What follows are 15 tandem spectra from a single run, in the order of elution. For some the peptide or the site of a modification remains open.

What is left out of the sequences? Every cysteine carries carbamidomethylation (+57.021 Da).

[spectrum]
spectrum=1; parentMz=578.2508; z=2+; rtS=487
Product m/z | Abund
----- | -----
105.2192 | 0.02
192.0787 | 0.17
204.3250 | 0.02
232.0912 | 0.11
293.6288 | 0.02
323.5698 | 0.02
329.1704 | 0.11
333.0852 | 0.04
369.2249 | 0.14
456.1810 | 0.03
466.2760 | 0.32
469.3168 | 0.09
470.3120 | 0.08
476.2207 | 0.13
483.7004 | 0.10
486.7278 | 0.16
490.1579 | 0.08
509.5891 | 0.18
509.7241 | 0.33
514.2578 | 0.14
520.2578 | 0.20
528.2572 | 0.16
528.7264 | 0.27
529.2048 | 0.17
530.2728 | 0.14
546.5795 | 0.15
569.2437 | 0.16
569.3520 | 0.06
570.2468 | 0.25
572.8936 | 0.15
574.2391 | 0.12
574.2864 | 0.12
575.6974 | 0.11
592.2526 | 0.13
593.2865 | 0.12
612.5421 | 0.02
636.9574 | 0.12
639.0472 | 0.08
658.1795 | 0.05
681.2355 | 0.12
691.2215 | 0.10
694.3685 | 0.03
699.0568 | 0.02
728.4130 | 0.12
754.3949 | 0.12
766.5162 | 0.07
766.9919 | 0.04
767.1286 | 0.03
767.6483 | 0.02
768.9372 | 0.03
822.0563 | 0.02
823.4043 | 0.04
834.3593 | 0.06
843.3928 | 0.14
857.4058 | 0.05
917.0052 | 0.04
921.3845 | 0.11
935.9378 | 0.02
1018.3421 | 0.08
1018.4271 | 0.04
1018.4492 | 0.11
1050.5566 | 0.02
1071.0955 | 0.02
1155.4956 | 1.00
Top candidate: HPSGGSS(ph)PPPR
Probability correct: 65%
Also possible: HPS(ph)GGSSPPPR - 20%; HPSGGS(ph)SPPPR - 15%
Localization is not certain.
Peak assignments for the leading candidate:
y3: 369.2249
y4: 466.2760
y8: 834.3593
y9: 921.3845
y10: 1018.4271
y10^2: 509.7241
y9-98: 823.4043
b7-98: 592.2526
precursor-18^2: 569.2437
precursor: 1155.4956

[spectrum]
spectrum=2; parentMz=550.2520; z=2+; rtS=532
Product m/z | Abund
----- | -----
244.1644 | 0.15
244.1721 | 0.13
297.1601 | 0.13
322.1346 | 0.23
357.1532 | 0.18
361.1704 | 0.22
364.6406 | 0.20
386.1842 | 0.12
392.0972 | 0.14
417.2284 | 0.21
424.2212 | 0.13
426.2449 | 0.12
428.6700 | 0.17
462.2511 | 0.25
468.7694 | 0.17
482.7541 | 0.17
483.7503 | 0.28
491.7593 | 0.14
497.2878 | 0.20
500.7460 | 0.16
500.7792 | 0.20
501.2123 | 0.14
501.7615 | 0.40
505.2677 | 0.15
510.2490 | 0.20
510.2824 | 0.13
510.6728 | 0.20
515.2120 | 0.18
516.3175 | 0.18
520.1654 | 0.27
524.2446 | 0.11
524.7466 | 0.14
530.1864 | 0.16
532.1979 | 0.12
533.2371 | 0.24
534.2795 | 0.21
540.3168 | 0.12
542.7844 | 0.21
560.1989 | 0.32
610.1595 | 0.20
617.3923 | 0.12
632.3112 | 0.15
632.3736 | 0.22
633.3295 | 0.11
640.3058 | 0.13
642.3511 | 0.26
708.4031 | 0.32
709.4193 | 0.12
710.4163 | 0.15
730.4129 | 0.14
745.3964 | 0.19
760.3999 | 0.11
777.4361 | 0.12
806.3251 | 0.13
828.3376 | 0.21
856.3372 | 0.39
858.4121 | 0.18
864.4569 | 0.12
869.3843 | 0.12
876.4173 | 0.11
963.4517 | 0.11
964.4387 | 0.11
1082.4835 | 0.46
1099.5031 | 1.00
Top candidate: HSS(ph)PAPAQPK
Probability correct: 70%
Also possible: HS(ph)SPAPAQPK - 20%
Localization is not certain.
Peak assignments for the leading candidate:
y2: 244.1644
y5: 540.3168
y7: 708.4031
b3: 392.0972
b7^2: 364.6406
b8: 856.3372
b8^2: 428.6700
y8-98: 777.4361
y9-98: 864.4569
a8: 828.3376

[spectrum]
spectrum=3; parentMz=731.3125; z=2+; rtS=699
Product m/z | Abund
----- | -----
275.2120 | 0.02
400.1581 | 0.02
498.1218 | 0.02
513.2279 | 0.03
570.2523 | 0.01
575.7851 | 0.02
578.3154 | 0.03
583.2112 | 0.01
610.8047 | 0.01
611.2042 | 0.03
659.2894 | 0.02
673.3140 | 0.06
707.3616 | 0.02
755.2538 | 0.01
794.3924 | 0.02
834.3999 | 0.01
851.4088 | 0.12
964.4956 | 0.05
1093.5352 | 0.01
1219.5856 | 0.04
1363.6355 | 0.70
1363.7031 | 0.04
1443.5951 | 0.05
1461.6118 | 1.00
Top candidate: SGS(ph)GEIGSETSDKK
Probability correct: 75%
Also possible: S(ph)GSGEIGSETSDKK - 25%
Localization is not certain.
Peak assignments for the leading candidate:
y2: 275.2120
y5: 578.3154
y6: 707.3616
y7: 794.3924
y8: 851.4088
y9: 964.4956
y10: 1093.5352
y11^2: 575.7851
y12^2: 659.2894
b5: 498.1218
b6: 611.2042
b8: 755.2538
y8-17: 834.3999
y12-98: 1219.5856
b6-98: 513.2279
b7-98: 570.2523
a6: 583.2112
precursor: 1461.6118

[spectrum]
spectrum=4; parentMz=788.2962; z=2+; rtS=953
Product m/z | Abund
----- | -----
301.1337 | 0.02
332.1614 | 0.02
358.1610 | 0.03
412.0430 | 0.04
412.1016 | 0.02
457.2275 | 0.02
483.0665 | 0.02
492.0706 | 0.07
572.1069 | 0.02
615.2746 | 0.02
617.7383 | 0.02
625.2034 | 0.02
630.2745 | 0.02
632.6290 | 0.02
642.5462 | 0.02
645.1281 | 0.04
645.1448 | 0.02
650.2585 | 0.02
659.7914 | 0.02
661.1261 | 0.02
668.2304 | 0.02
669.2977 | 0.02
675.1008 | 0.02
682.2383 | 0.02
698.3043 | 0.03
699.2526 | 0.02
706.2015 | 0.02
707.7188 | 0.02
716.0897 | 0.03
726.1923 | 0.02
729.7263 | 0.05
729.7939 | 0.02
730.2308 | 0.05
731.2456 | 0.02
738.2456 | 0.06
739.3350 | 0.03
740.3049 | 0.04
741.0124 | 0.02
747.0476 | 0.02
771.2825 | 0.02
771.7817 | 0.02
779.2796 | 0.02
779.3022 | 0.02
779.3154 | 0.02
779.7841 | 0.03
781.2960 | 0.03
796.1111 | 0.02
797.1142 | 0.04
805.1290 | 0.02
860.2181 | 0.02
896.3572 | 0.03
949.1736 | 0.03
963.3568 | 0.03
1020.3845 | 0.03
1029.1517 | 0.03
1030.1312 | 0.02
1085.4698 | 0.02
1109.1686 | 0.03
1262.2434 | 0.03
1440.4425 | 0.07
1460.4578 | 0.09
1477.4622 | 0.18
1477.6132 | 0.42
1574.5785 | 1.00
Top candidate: IEDVGS(ph)DEEDDSGK at M+1
Probability correct: 90%
Also possible: -
Calculated monoisotopic mass: 1573.5669 Da; Explained intensity: 6%; Cleavages seen: 5 of 13
Peak assignments:
y6: 650.2585
y7: 779.3022
y13^2: 731.2456
b3: 358.1610
b4: 457.2275
y9-98: 963.3568
y12-98^2: 617.7383
precursor-17^2: 779.2796
precursor-17^2 M+1: 779.7841

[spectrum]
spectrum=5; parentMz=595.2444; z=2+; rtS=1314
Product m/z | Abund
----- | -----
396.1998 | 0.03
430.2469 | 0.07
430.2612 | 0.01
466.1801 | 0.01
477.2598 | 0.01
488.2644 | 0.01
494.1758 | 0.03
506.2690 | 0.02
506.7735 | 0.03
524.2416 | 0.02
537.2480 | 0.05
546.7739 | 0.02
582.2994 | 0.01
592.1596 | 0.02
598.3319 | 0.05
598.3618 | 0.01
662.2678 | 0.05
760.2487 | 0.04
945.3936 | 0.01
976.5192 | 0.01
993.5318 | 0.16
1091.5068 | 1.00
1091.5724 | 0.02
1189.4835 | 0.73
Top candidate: S(ph)RTS(ph)PAPWK
Probability correct: 70%
Also possible: SRT(ph)S(ph)PAPWK - 15%; S(ph)RT(ph)SPAPWK - 5%
Localization is not certain.
Peak assignments for the leading candidate:
y3: 430.2469
y5: 598.3319
b4: 592.1596
b6: 760.2487
b4-98: 494.1758
b6-98: 662.2678
b8-98: 945.3936
precursor: 1189.4835

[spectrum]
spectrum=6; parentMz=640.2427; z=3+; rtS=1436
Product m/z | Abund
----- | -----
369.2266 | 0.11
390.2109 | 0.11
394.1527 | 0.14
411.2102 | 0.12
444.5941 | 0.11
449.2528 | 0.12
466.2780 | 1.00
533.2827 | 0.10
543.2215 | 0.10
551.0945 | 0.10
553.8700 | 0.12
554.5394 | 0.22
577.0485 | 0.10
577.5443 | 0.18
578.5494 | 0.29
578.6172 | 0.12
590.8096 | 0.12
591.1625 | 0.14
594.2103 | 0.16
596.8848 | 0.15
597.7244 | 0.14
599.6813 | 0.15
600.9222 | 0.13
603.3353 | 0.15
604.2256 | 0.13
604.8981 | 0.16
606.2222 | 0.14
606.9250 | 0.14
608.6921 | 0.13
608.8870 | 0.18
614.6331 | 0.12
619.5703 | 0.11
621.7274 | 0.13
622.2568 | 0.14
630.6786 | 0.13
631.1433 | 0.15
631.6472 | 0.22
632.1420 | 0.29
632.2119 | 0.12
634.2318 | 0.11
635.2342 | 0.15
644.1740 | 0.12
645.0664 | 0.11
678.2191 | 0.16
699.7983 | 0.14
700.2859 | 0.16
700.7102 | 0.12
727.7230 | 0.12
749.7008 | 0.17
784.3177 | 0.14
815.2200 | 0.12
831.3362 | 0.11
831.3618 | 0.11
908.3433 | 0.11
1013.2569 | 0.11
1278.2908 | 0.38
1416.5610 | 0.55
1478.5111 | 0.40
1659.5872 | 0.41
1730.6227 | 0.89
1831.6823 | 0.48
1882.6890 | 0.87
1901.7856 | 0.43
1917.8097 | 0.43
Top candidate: S(ph)TAYEDY(ph)YYHPPPR
Probability correct: 20%
Also possible: STAY(ph)EDY(ph)YYHPPPR - 10%; STAYEDY(ph)Y(ph)YHPPPR - 10%; ST(ph)AYEDY(ph)YYHPPPR - 10%
Localization is not certain.
Peak assignments for the leading candidate:
y3: 369.2266
y4: 466.2780
y5: 603.3353
y10: 1416.5610
y4-17: 449.2528
precursor-18^3: 634.2318

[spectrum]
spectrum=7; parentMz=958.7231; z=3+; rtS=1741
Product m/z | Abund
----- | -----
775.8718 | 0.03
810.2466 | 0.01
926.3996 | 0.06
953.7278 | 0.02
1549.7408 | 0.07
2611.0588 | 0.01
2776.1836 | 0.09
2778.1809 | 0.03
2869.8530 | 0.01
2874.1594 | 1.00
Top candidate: TY(ph)SDTDSCSDIPLEDPDRPVHCSK
Probability correct: 30%
Also possible: TYS(ph)DTDSCSDIPLEDPDRPVHCSK - 5%; TYSDTDSCS(ph)DIPLEDPDRPVHCSK - 5%; TYSDTDS(ph)CSDIPLEDPDRPVHCSK - 5%
Localization is not certain.
Peak assignments for the leading candidate:
y13: 1549.7408
precursor: 2874.1594

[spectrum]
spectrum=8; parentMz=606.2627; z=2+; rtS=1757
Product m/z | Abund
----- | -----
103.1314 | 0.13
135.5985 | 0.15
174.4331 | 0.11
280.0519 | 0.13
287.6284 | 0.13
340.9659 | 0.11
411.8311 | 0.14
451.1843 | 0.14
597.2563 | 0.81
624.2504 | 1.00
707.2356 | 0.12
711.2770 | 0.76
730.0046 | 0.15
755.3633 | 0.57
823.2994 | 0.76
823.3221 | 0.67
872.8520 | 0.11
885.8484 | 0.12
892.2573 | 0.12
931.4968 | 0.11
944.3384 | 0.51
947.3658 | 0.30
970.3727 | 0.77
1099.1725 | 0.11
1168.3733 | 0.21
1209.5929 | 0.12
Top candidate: QLMQSFY(ph)SK
Probability correct: 90%
Also possible: -
Calculated monoisotopic mass: 1210.5094 Da; Explained intensity: 40%; Cleavages seen: 3 of 8
Peak assignments:
y4: 624.2504
y5: 711.2770
y7: 970.3727
precursor-18^2: 597.2563

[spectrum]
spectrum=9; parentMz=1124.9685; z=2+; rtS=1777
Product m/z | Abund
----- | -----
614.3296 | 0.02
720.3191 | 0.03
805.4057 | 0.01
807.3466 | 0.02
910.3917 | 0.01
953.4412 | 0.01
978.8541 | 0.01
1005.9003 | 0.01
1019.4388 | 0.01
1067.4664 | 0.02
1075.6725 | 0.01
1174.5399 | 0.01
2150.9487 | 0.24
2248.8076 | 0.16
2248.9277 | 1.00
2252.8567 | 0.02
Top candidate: LQELESCSGLGS(ph)TSDDTDVR
Probability correct: 40%
Also possible: LQELESCSGLGST(ph)SDDTDVR - 15%
Localization is not certain.
Peak assignments for the leading candidate:
y6: 720.3191
y7: 807.3466
b11: 1174.5399
y19-98^2: 1019.4388
precursor: 2248.9277

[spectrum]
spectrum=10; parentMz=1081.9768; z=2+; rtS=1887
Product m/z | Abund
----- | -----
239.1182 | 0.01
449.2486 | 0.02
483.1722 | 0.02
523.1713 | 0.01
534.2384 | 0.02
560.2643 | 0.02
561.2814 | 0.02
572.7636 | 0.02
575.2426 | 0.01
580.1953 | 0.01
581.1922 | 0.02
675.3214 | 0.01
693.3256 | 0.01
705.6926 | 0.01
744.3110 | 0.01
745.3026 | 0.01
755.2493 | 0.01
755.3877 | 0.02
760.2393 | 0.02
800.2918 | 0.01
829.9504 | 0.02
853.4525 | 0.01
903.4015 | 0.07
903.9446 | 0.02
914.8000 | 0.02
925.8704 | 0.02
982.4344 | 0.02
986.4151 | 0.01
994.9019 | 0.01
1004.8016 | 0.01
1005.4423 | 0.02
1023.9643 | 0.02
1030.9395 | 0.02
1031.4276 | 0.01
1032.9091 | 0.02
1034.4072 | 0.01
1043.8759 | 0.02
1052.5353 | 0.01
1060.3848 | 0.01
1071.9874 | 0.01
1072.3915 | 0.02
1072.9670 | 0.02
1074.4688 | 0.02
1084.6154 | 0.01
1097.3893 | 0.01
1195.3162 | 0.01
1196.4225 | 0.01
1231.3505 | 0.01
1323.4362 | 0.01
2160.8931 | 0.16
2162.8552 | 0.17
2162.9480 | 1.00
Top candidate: IEDPQY(ph)GTYYVDHLNQK
Probability correct: 20%
Also possible: IEDPQYGTYY(ph)VDHLNQK - 20%; IEDPQYGTY(ph)YVDHLNQK - 15%
Localization is not certain.
Peak assignments for the leading candidate:
y7: 853.4525
y14^2: 903.4015
precursor-18^2: 1072.9670
precursor: 2162.9480

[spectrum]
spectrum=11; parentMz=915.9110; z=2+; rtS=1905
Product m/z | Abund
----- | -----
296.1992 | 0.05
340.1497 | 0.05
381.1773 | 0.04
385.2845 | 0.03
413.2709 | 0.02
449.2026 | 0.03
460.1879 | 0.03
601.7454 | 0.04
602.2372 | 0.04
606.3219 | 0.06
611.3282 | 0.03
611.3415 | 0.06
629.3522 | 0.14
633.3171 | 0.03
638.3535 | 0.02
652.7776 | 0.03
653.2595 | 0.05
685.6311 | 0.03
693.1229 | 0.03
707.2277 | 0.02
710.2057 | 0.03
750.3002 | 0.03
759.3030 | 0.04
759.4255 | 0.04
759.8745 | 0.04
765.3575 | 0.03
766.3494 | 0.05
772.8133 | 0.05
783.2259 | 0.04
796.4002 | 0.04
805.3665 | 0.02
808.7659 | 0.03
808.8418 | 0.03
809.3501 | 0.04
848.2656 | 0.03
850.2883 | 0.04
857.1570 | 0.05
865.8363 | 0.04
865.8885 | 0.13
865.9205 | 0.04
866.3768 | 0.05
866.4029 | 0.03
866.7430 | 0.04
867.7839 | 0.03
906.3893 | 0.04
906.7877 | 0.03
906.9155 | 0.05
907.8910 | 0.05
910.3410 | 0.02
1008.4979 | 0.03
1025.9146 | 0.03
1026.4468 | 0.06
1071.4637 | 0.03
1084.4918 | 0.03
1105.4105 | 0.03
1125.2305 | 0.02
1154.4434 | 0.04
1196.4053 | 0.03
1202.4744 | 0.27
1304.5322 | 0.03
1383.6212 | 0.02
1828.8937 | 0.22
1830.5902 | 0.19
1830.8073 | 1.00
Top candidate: LTVVDTPGY(ph)GDAINCR
Probability correct: 90%
Also possible: -
Calculated monoisotopic mass: 1829.8019 Da; Explained intensity: 48%; Cleavages seen: 7 of 15
Peak assignments:
y5: 633.3171
y7: 805.3665
y9: 1105.4105
y10: 1202.4744
y10^2: 601.7454
y13^2: 759.3030
y14^2: 808.8418
b4: 413.2709
b6: 629.3522
b9: 1026.4468
y13-18^2: 750.3002
b3-18: 296.1992
b6-18: 611.3415
a4: 385.2845
precursor-18^2: 906.9155
precursor: 1830.8073
y14^2 M+1: 809.3501

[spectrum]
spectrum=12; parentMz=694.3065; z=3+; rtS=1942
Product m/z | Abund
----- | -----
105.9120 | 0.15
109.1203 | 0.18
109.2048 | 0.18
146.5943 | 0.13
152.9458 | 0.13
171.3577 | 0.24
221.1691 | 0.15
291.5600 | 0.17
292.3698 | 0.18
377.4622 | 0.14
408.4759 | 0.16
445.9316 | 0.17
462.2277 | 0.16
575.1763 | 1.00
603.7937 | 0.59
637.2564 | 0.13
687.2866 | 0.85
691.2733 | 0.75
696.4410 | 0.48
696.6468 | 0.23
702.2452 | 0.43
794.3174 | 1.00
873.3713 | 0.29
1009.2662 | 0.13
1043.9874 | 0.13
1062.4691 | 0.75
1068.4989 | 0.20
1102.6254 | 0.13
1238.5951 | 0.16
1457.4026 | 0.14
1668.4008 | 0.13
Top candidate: CTNSEVTVQPSPY(ph)LSYR
Probability correct: 35%
Also possible: CTNSEVTVQPSPYLSY(ph)R - 15%; CTNSEVTVQPSPYLS(ph)YR - 5%
Localization is not certain.
Peak assignments for the leading candidate:
y8: 1062.4691
b6: 691.2733
b5-17: 575.1763
b8-18: 873.3713

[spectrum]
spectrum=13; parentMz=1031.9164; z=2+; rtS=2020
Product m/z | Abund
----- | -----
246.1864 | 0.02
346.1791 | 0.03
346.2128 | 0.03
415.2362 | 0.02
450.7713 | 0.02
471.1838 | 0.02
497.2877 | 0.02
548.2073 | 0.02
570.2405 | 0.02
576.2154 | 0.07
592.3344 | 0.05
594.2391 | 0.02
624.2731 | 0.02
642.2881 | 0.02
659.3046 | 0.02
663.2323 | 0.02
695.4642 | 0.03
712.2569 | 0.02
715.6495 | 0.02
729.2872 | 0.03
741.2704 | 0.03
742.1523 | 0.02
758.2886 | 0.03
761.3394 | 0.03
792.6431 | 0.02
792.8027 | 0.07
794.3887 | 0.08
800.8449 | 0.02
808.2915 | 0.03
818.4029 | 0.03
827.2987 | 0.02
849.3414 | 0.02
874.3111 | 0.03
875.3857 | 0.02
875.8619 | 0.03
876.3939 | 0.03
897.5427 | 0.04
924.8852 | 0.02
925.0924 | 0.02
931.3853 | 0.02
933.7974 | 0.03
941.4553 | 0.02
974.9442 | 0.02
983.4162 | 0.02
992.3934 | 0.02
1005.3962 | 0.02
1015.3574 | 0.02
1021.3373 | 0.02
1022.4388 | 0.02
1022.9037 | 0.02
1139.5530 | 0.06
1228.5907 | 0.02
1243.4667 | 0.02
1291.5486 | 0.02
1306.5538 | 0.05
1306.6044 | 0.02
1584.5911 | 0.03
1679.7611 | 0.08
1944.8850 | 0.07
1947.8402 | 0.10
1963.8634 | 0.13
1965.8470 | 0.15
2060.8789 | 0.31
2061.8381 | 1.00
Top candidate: ESS(ph)PLYS(ph)PTFSDSTSAVK
Probability correct: 60%
Also possible: ES(ph)SPLYS(ph)PTFSDSTSAVK - 30%
Localization is not certain.
Peak assignments for the leading candidate:
y6: 592.3344
y8: 794.3887
y9: 941.4553
y11: 1139.5530
y12: 1306.5538
y15: 1679.7611
b8: 1021.3373
b5-18: 576.2154
b6-98: 659.3046
precursor-18^2: 1022.9037

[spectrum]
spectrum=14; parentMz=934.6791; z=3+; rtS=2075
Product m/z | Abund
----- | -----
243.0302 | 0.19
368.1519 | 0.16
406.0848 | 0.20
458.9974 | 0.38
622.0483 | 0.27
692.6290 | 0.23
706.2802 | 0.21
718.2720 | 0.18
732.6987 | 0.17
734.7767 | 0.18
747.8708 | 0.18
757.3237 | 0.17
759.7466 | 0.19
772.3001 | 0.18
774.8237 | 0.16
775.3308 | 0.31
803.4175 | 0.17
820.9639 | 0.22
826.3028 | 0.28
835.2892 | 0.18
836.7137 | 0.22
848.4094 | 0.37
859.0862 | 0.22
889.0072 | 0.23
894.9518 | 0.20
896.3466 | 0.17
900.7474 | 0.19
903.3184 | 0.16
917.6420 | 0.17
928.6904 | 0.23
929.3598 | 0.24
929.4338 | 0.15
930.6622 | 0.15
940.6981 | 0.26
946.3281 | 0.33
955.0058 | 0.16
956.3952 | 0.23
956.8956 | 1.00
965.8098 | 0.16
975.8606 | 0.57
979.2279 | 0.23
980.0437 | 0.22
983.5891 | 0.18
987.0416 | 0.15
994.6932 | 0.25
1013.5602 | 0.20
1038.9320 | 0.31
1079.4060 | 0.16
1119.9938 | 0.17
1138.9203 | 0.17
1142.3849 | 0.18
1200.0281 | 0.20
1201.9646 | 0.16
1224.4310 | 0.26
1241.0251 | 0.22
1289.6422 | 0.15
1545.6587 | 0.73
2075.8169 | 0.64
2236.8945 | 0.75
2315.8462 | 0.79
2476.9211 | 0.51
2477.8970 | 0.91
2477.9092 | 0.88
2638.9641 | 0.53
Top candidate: SSDVHSSGS(ph)SDAHMDASGPSDSDM(ox)PSR
Probability correct: 10%
Also possible: SSDVHSSGSS(ph)DAHMDASGPSDSDM(ox)PSR - 10%; SSDVHSSGSSDAHMDAS(ph)GPSDSDM(ox)PSR - 10%; SSDVHS(ph)SGSSDAHMDASGPSDSDM(ox)PSR - 5%
Localization is not certain.
Peak assignments for the leading candidate:
y14^2: 734.7767
y17^2: 896.3466
y22^2: 1138.9203
b8: 757.3237
b16^2: 826.3028
y23-98: 2315.8462
b25-64: 2476.9211
precursor-18^3: 928.6904
b25-64 M+1: 2477.9092

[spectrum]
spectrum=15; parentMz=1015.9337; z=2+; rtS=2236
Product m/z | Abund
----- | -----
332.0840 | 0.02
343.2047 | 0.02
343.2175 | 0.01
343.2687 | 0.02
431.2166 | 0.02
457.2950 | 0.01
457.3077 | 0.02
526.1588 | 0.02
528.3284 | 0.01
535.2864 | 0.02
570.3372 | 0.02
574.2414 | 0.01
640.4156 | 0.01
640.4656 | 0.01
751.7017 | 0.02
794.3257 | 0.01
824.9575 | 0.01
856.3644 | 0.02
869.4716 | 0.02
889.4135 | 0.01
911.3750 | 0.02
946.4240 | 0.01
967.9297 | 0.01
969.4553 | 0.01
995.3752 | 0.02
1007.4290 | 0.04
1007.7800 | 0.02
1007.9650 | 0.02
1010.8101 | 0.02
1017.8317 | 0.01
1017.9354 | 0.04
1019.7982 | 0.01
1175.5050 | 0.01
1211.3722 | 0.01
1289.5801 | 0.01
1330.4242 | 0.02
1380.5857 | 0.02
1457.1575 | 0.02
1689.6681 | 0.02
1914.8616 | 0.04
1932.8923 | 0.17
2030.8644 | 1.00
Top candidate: HGS(ph)GPNIILTGDSS(ph)PGFSK
Probability correct: 40%
Also possible: HGS(ph)GPNIILTGDS(ph)SPGFSK - 15%
Localization is not certain.
Peak assignments for the leading candidate:
y5: 535.2864
y11: 1175.5050
b8: 856.3644
b9: 969.4553
precursor-17^2: 1007.4290
precursor: 2030.8644

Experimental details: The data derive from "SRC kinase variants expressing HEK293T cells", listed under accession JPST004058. Sample species: Homo sapiens. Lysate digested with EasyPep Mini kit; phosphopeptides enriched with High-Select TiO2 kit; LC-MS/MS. The proteins underwent trypsin digestion.